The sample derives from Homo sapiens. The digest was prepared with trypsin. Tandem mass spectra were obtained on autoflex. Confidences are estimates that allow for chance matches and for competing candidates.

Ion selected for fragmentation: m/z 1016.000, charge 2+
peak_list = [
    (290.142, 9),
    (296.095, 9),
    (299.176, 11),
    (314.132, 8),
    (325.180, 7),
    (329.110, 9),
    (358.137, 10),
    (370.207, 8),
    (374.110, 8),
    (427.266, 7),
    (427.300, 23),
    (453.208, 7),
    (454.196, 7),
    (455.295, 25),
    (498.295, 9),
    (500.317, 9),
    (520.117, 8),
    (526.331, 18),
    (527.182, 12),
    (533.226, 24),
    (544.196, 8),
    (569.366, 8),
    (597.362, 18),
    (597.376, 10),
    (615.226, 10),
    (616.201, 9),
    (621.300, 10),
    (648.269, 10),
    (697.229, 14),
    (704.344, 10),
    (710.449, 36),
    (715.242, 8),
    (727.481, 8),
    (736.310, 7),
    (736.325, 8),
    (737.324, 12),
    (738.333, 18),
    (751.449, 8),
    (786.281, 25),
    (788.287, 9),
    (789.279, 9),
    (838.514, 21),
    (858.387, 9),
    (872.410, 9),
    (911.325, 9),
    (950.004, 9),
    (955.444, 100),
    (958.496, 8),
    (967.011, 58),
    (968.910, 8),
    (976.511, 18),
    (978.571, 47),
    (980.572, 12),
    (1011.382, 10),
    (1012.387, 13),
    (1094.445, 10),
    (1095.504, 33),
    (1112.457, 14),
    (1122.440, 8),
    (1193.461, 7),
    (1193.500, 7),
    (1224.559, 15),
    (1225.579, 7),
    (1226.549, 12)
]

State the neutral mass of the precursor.
2029.985 Da. Working: subtract the proton mass 1.00728 from the m/z, then multiply by 2.

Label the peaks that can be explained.
290.142 (y2); 533.226 (y4); 648.269 (y5); 858.387 (y7); 955.444 (y8); 1122.440 (y9); 1193.500 (y10); 455.295 (b4); 526.331 (b5); 597.376 (b6); 710.449 (b7); 838.514 (b8); 1095.504 (y10-H3PO4); 704.344 (y13-H3PO4 2+); 978.571 (b10-H3PO4); 427.300 (a4); 967.011 (prec-H3PO4 2+); 370.207 (internal QVAA)

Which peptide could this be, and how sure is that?
#1 KVQVAALQAS(ph)PPLDQDDR (prob. 0.99)

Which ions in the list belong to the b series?
b4, b5, b6, b7 and b8.

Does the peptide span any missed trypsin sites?
1, on the C-terminal side of K1.

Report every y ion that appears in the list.
y2, y4, y5, y7, y8, y9 and y10.